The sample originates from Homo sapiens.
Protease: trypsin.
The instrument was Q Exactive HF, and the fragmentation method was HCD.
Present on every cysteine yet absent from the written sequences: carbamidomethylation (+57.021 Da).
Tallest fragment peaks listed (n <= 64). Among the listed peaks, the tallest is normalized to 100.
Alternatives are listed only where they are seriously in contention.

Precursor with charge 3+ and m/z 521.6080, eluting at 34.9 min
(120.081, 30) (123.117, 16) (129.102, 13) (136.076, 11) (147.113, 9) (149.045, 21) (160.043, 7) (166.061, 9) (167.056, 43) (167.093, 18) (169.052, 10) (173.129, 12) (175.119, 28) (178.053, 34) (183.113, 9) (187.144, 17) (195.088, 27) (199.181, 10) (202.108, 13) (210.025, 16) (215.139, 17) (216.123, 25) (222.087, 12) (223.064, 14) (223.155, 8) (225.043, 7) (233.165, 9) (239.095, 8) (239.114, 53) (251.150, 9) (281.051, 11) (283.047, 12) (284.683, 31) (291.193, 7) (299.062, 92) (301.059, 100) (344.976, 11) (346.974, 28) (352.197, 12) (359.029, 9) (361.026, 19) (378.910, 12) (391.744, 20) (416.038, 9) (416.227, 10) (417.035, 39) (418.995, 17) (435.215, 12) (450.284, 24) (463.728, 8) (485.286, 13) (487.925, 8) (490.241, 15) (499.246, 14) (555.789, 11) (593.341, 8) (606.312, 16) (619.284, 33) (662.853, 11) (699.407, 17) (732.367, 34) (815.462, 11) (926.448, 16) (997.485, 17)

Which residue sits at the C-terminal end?
It is arginine (R).

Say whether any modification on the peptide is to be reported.
Negative.

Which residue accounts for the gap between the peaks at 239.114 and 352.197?
For a gap of 113.083, the match is leucine or isoleucine (L/I), with residue mass 113.084.

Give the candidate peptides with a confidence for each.
THLTLAGHIEWER [very strong]

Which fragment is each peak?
{"175.119": "y1+", "239.114": "b2+", "352.197": "b3+", "416.227": "b8++", "435.215": "y6++", "463.728": "y7++", "487.925": "y12+++", "490.241": "y3+", "499.246": "y8++", "555.789": "y9++", "606.312": "y10++", "619.284": "y4+", "662.853": "y11++", "732.367": "y5+", "926.448": "y7+", "997.485": "y8+"}